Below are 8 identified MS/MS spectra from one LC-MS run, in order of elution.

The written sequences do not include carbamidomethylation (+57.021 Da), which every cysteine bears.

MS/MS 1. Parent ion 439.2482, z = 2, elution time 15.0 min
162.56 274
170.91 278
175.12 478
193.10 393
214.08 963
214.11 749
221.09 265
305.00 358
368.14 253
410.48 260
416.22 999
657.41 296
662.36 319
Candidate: GYLKPGSR 90%
Fragment ions:
y4: 416.22
y1: 175.12
a2: 193.10
y6: 657.41
b2: 221.09

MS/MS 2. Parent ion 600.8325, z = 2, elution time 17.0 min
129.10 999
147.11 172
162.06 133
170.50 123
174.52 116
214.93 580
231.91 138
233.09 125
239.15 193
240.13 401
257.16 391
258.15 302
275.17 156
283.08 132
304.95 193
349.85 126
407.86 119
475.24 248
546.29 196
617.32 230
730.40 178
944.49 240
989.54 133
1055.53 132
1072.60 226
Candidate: KQDVLAAAEQK 99%
Fragment ions:
y1-18: 129.10
b2-17: 240.13
b2: 257.16
y2-17: 258.15
y4: 475.24
y9: 944.49
y6: 617.32
y5: 546.29
b2-18: 239.15
y7: 730.40
y1: 147.11
y2: 275.17
y10-17: 1055.53

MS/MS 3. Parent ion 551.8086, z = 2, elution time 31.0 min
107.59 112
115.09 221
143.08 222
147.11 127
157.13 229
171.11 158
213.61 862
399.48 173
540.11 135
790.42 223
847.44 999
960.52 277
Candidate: AALGGSDISAIK 90%
Fragment ions:
y9: 847.44
y10: 960.52
y8: 790.42
b2: 143.08
a2: 115.09
internal LG: 171.11
y1: 147.11

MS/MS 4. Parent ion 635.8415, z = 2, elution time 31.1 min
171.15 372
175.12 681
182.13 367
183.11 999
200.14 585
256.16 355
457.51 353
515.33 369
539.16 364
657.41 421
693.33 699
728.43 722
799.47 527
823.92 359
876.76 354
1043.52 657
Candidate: QVEDAAAAGAVIR 90%
Fragment ions:
y8: 728.43
y1: 175.12
a2: 200.14
y9: 799.47
y7: 657.41
y5: 515.33

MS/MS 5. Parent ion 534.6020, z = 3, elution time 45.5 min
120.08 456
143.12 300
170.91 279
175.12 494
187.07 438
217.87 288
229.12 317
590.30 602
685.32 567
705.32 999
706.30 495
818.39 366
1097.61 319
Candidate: HTIFGEVIDAESQR 90%
Fragment ions:
y6: 705.32
y5: 590.30
b6: 685.32
y1: 175.12
imm(F): 120.08
y7: 818.39
internal EV: 229.12

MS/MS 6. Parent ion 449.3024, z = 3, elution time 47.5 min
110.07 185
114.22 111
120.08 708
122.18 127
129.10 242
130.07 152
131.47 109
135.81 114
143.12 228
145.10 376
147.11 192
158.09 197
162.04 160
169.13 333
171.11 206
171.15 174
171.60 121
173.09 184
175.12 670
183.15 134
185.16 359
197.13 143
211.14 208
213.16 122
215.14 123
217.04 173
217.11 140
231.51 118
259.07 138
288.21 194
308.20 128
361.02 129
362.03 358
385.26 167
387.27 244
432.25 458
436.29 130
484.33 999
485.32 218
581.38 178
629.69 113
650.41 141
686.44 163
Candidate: LTKPPLLVPVLR 90%
Fragment ions:
y4: 484.33
y1: 175.12
y3: 387.27
y1-17: 158.09
y2: 288.21
b2-18: 197.13
internal KPPL: 436.29
b2: 215.14

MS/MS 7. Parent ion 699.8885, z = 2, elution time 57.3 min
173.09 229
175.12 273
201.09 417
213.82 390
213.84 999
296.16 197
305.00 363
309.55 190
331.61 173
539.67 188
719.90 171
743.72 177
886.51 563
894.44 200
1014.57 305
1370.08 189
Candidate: EALAQAQQIISAR 90%
Fragment ions:
y8: 886.51
b2: 201.09
y9: 1014.57
y1: 175.12
a2: 173.09
b3-18: 296.16

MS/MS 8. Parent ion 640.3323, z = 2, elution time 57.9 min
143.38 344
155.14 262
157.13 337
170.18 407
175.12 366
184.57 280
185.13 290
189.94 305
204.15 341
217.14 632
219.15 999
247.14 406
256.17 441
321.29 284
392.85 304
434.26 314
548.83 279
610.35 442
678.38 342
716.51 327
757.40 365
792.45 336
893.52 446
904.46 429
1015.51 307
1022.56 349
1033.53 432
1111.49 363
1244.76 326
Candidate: VFEFFGQHLR 90%
Fragment ions:
a2: 219.15
y5: 610.35
y8: 1033.53
b2: 247.14
y1: 175.12
y6: 757.40
y8-18: 1015.51

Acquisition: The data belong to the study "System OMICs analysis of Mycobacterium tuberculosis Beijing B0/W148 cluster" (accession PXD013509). The sample analysed here came from Mycobacterium tuberculosis. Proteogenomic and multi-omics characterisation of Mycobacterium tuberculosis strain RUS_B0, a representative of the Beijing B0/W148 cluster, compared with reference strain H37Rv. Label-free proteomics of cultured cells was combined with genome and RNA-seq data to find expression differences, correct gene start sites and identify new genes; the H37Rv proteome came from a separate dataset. Recorded for this sample: material: cells; medium: Middlebrook 7H9 with OADC; extract: whole-cell lysate, in-gel trypsin digest. The proteins were cleaved with trypsin. Acquisition was done on Q Exactive.